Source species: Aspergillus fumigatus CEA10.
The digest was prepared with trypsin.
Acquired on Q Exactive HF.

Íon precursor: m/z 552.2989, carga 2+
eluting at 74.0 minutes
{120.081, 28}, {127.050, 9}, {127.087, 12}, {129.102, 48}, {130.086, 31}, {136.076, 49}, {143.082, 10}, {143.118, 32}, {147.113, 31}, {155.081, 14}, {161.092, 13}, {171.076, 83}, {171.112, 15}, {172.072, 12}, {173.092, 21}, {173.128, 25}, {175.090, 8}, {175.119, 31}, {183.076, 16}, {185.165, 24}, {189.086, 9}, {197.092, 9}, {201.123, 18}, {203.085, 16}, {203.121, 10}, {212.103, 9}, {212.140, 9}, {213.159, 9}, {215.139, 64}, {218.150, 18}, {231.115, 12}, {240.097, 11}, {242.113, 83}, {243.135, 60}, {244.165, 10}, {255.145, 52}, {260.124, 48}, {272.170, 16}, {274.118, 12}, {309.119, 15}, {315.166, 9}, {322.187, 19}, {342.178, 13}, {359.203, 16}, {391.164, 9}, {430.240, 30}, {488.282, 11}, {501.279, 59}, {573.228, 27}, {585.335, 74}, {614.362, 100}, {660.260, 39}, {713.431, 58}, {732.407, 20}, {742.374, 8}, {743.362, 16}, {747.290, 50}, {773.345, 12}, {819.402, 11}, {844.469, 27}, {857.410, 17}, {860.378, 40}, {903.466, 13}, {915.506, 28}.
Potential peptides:
1. STAMVLAASPR 99%
PTMs: none
Calculated mass: 1102.5805 Da
Share of listed intensity explained: 39%
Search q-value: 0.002
Order not fixed by the main ion series: S1-T2
Labelled peaks: y1 at 175.119; y2 at 272.170; y3 at 359.203; y4 at 430.240; y5 at 501.279; y6 at 614.362; y7 at 713.431; y8 at 844.469; y9 at 915.506; b2 at 189.086; b3 at 260.124; b4 at 391.164; y2-NH3 at 255.145; y3-NH3 at 342.178; b2-H2O at 171.076; b3-H2O at 242.113; a2 at 161.092